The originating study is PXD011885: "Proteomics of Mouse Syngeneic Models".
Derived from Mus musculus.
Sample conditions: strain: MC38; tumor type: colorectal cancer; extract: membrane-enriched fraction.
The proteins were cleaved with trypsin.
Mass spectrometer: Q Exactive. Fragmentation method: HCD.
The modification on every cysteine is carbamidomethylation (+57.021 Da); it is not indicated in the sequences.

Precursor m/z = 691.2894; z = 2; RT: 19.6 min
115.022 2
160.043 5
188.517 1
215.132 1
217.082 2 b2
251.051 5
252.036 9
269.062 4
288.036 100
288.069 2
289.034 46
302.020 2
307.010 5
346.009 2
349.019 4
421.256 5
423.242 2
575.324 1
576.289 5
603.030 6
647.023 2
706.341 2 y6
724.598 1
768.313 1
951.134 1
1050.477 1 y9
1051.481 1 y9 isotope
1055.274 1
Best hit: TDDSQETQDSQK
Reliability: high
Not ruled out: n/a
Modifications: none; Molecular formula: C52H84N16O28; Theoretical neutral mass: 1380.5641 Da; Precursor error: +0.1 ppm; Bonds covered: 3 of 11; Source protein: DNA replication licensing factor MCM3 (Mcm3, P25206); Protein positions: 729-740; Organism: Mus musculus; Order not shown by the fragments: T1-D2, S4-E6, T7-K12